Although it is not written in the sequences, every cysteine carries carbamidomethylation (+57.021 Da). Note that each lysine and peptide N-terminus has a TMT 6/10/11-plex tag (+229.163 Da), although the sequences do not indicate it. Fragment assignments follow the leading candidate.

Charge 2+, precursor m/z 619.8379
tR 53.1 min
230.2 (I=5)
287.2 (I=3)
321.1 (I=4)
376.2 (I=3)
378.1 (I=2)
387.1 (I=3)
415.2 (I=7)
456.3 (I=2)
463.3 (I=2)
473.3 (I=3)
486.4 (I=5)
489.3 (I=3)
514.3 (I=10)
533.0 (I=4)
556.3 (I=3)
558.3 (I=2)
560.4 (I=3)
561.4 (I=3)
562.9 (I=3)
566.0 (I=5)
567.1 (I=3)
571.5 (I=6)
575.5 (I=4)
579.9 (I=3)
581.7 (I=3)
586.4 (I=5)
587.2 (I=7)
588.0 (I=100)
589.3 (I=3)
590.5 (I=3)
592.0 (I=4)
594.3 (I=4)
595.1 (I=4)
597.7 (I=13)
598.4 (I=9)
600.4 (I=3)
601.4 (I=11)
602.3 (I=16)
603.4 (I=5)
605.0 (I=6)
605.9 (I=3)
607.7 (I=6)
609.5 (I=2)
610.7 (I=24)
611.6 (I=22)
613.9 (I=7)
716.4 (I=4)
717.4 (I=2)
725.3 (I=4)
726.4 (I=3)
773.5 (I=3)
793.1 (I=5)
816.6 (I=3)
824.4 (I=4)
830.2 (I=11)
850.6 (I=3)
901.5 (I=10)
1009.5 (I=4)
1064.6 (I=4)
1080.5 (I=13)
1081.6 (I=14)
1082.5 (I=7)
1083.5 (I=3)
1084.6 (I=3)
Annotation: 287.2 (b1); 321.1 (y2-NH3); 415.2 (b2); 486.4 (a3); 514.3 (b3); 598.4 (b4-NH3); 610.7 (precursor-H2O 2+); 716.4 (b5); 717.4 (b5 iso1); 725.3 (y6); 726.4 (y6 iso1); 773.5 (b6); 824.4 (y7); 901.5 (b7); 1064.6 (b8)
Best match: GQVTTGQYR - 99%
PTMs: only the fixed ones | Intensity explained: 21% | Cleavages seen: 7 of 8 | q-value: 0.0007 | Protein match: Hypoxia-inducible factor 1-alpha (HIF1A, Q16665) | Residues: 298-306 | Neutral mass: 1237.661 Da

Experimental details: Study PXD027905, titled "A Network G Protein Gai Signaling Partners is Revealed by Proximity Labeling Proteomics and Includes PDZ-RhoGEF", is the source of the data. Sample origin: Homo sapiens. Digestion enzyme: trypsin. The instrument in this experiment was Orbitrap Fusion; ions were fragmented by CID. The fragment scans are low resolution (about ±0.5 m/z).